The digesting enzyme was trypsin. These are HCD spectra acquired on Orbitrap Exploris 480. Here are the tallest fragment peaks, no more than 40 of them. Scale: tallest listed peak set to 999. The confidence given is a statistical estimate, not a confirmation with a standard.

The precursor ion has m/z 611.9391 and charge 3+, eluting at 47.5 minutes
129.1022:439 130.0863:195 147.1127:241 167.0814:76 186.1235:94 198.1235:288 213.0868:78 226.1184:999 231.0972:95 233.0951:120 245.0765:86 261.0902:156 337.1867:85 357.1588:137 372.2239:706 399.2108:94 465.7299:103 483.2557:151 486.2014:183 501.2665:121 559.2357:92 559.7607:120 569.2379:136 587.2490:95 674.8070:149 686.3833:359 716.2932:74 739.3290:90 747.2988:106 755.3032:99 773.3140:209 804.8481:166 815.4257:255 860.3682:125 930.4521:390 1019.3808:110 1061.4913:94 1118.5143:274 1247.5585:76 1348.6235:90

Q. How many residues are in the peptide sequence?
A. Residue count: 16.

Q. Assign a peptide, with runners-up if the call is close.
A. PQMETEGMDEGKEPQK
Match confidence: 99%

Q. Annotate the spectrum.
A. y1 (147.1127); y3 (372.2239); y4 (501.2665); y6 (686.3833); y7 (815.4257); y8 (930.4521); y8(2+) (465.7299); y9 (1061.4913); y10 (1118.5143); y10(2+) (559.7607); y11 (1247.5585); y12(2+) (674.8070); y13(2+) (739.3290); y14(2+) (804.8481); b2 (226.1184); b3 (357.1588); b4 (486.2014); b5 (587.2490); b6 (716.2932); b7 (773.3140); b9 (1019.3808); y1-H2O (129.1022); y1-NH3 (130.0863); y4-H2O (483.2557); y7-H2O(2+) (399.2108); y15-NH3(2+) (860.3682); b5-H2O (569.2379); b7-H2O (755.3032); a2 (198.1235); internal-GK (186.1235); internal-ET-H2O (213.0868); internal-ET (231.0972); internal-ME-CO (233.0951); internal-DE (245.0765); internal-ME (261.0902)